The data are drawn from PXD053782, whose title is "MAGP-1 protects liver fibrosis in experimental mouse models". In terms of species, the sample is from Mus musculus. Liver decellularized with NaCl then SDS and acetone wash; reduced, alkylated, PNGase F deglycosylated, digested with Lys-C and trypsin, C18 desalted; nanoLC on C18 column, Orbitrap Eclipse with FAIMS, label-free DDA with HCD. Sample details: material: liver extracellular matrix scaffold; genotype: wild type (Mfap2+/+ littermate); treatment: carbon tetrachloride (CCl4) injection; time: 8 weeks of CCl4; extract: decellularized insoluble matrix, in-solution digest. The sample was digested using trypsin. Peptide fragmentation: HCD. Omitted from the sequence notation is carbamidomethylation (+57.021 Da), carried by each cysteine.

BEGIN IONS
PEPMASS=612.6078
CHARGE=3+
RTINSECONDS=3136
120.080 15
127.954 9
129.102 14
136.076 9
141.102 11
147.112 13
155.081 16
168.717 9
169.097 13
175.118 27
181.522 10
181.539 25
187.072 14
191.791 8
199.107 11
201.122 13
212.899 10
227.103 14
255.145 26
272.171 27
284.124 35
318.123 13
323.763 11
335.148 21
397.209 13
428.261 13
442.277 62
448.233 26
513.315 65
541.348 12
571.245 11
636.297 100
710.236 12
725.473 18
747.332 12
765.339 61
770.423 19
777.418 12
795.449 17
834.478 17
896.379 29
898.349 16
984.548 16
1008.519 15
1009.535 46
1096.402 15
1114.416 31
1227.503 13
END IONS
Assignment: GPELSAQEQMEGMLCR
Posterior probability: 0.99
Calculated monoisotopic mass: 1834.8012 Da
Explained intensity: 34%
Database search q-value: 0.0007
From protein: Spectrin beta chain (Sptbn2, Q68FG2)
Residues: 2212-2227
Taxon: Mus musculus
Stretches of unproven order: G1-P2, S5-Q9, G12-M13
Fragment annotation:
- y(5), 636.297
- y(6), 765.339
- b(3), 284.124
- y(7), 896.379
- y(1), 175.118
- y(3), 448.233
- y(2), 335.148
- b(2), 155.081
- b(4), 397.209
- y(2)-NH3, 318.123
- y(6)-H2O, 747.332